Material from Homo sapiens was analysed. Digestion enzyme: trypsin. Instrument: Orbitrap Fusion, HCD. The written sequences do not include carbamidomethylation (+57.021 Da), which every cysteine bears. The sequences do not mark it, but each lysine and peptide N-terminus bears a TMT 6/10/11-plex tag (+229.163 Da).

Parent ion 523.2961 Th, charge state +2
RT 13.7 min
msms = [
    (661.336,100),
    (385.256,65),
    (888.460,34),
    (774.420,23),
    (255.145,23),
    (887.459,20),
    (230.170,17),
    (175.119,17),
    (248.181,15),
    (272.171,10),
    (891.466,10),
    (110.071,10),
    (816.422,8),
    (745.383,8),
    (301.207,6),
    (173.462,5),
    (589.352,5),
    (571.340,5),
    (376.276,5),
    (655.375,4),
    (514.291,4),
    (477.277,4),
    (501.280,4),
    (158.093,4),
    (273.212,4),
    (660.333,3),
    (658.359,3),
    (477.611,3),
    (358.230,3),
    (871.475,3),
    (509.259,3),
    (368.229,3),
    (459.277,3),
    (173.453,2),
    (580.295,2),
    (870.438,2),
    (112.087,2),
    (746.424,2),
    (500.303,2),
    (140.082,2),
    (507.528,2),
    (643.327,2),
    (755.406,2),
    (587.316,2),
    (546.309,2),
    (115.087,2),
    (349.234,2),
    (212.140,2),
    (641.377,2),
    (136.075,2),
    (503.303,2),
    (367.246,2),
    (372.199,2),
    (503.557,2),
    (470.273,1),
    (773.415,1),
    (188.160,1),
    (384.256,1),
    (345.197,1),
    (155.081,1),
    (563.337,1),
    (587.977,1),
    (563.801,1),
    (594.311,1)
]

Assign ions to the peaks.
y1 (175.119); y2 (272.171); y3 (385.256); y5 (587.316); y7 (745.383); b1 (301.207); b2 (358.230); b3 (459.277); b4 (546.309); b5 (661.336); b6 (774.420); b7 (871.475); y1-NH3 (158.093); y2-NH3 (255.145); y3-H2O (367.246); y3-NH3 (368.229); b5-H2O (643.327); a1 (273.212); a6 (746.424); p-H2O^2 (514.291); imm R-NH3 (112.087); cleaved tag (230.170)

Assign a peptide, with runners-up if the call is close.
AGTSDLPR, probability 99%
Another precursor seems to contribute: GGVGAPGSPSTPPTR, 3+, precursor 522.95. Ions: y4 (470.273); b4 (500.303); b5 (571.340); y7 (755.406)